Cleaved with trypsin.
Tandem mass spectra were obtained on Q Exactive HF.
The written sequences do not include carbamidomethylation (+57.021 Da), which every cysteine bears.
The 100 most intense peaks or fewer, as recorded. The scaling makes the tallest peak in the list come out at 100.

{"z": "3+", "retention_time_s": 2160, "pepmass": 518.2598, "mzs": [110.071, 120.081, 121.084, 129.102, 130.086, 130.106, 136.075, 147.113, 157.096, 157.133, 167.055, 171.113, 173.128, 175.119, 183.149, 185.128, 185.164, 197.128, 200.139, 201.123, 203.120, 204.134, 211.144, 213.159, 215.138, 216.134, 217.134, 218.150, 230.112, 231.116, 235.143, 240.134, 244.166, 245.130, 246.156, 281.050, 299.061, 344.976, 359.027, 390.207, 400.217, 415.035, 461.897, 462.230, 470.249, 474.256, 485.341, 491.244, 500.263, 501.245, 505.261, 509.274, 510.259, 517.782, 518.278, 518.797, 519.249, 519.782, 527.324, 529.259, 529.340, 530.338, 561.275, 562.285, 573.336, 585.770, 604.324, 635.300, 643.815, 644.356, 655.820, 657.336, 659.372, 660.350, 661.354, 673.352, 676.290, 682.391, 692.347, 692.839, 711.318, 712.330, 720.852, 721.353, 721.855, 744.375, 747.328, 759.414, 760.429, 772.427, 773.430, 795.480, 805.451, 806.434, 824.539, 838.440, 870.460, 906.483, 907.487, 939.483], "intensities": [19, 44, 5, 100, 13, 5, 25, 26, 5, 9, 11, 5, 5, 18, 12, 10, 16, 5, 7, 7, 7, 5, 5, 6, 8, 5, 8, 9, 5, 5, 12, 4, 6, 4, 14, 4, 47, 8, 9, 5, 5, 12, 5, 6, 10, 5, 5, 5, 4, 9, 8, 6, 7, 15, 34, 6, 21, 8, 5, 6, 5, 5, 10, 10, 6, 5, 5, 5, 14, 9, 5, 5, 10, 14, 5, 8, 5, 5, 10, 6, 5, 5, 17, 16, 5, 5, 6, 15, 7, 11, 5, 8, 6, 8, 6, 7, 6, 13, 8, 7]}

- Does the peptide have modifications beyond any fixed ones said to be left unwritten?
  Yes, record oxidation on M6.

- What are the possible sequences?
  KAEAEM[+15.9949]AFELQAAK 0.99

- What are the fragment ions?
    147.113 y1
  218.150 y2
  530.338 y5
  659.372 y6
  806.434 y7
  200.139 b2
  400.217 b4
  529.259 b5
  676.290 b6
  747.328 b7
  129.102 y1-H2O
  130.086 y1-NH3
  201.123 y2-NH3
  120.081 imm. F
  121.084 imm. F M+1
  130.106 y1-H2O M+1
Looks chimeric with: KFVVGGNWK [z=2] - y5 561.275, y6 660.350, y7 759.414, y8 906.483